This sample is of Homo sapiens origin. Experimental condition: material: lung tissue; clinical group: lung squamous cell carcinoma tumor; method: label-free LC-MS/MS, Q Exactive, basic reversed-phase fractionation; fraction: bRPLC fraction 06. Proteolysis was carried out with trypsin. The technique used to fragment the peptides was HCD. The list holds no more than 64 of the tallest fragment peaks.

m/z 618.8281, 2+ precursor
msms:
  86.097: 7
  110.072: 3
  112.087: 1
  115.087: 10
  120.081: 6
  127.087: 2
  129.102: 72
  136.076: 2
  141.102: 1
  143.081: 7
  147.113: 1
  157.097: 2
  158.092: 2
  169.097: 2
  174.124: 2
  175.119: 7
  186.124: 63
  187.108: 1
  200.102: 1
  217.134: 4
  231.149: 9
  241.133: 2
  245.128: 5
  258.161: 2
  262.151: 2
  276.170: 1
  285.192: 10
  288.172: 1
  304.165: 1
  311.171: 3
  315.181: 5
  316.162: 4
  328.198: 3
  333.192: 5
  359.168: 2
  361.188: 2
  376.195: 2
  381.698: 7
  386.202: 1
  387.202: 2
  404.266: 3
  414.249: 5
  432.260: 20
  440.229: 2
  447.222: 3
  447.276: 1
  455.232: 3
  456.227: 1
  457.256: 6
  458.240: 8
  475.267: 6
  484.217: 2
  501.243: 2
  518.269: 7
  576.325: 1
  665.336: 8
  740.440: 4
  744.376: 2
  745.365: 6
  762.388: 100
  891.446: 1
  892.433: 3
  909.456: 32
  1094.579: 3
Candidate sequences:
#1 [Carbamyl]-VGKFPFAANSR [near certain, 99%]
Mods: carbamylation on the N-terminus | Chemical formula: C56H85N17O15 | Theoretical neutral mass: 1235.6411 Da | Backbone bonds with an ion: 9 of 10
Fragment assignments:
Imm-R-NH3: 112.087
a1: 115.087
Imm-F: 120.081
b1: 143.081
y1-NH3: 158.092
y1: 175.119
internal GK: 186.124
b2: 200.102
internal FP-CO: 217.134
internal FP: 245.128
y2: 262.151
internal KF: 276.170
b3-NH3: 311.171
b3: 328.198
internal GKF: 333.192
y3-NH3: 359.168
y3: 376.195
y7++: 381.698
b7-NH3++: 387.202
y8++: 455.232
b4-H2O: 457.256
b4-NH3: 458.240
b4: 475.267
y5-NH3: 501.243
y5: 518.269
y6: 665.336
y7-H2O: 744.376
y7-NH3: 745.365
y7: 762.388
y8-H2O: 891.446
y8-NH3: 892.433
y8: 909.456
y10: 1094.579